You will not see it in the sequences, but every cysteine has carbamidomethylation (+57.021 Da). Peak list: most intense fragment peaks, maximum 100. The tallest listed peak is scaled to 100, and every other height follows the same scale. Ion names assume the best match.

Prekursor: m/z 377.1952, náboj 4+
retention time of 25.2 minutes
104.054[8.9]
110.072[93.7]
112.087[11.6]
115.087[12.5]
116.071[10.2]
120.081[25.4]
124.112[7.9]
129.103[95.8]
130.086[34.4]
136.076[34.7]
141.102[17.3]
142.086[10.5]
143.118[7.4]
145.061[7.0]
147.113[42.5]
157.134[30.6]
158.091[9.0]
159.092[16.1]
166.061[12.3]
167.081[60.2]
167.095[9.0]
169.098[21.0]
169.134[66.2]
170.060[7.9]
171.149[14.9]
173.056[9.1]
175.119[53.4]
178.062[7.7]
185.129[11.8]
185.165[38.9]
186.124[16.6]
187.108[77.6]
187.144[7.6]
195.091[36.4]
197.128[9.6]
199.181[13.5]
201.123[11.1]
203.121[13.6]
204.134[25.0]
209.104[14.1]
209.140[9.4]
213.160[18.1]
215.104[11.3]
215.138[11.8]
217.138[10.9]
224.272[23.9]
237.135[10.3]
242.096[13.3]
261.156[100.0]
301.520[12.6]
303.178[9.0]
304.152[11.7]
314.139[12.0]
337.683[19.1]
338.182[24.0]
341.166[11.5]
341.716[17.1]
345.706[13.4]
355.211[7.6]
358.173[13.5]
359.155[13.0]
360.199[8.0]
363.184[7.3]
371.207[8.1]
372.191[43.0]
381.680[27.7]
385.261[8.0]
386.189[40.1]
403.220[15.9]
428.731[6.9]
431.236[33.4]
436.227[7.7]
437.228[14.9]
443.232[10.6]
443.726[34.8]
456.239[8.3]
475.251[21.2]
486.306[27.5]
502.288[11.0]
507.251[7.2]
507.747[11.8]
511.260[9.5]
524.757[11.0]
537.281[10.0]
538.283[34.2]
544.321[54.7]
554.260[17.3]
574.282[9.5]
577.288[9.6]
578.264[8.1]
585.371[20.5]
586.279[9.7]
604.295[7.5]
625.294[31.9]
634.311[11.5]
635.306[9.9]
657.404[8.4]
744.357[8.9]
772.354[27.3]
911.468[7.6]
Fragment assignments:
mz,ion
147.11,y1
204.13,y2
261.16,y3
475.25,y5
604.30,y6
524.76,y10^2
129.10,y1-H2O
130.09,y1-NH3
186.12,y2-H2O
187.11,y2-NH3
358.17,y4-H2O
359.16,y4-NH3
586.28,y6-H2O
242.10,b2-H2O
341.17,b3-H2O
577.29,b5-H2O
634.31,b6-H2O
772.35,b7-NH3
386.19,b7-H2O^2
507.25,b9-H2O^2
507.75,b9-NH3^2
104.05,imm(M)
110.07,imm(H)
Peptide: QMVVHGHIEVN(+0.98)GGK
ID confidence: 99%
PTMs: deamidation on N11 | Chemical formula: C64H104N20O20S | Calculated monoisotopic mass: 1504.7456 Da | Precursor mass error: +4.0 ppm | Intensity explained: 34% | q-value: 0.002 | From protein: Small ribosomal subunit protein uS4 (rpsD, A0ABY6I291) | Species: Streptomyces peucetius | Measured neutral mass: 1504.752 Da | Order taken from the database: Q1-V4, H5-I8, V10-N11

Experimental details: Derived from Streptomyces peucetius subsp. caesius. Enzyme: trypsin. The mass spectrometer used was Q Exactive HF, with HCD as the fragmentation method.